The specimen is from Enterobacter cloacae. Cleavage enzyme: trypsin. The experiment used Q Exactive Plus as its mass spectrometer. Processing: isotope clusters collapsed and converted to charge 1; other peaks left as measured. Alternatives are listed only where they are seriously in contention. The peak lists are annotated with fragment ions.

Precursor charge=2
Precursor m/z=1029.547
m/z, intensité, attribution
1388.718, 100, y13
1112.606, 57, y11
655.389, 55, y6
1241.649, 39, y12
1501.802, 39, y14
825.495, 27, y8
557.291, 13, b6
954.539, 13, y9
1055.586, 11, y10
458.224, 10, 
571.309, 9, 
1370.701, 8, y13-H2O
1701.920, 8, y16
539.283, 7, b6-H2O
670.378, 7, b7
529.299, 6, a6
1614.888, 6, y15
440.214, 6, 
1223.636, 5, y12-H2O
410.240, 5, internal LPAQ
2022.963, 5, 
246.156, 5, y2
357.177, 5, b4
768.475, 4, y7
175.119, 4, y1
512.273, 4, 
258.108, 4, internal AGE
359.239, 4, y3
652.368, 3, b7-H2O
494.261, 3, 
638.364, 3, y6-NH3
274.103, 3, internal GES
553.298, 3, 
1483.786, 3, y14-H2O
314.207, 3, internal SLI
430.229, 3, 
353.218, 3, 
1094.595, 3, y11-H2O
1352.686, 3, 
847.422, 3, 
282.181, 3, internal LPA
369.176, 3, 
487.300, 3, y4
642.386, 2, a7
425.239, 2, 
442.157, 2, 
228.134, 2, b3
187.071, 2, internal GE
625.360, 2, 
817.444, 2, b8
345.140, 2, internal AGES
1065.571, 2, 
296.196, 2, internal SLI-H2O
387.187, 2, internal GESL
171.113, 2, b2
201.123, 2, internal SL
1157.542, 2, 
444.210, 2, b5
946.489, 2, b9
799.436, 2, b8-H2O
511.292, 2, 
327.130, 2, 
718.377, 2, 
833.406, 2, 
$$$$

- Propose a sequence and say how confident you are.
  VAGESLIFEGTEGLPAQIAR
Est. probability: 0.99

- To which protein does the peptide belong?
  CinA-like protein (HWQ14_12235, A0A7H8UF18), residues 242 to 261.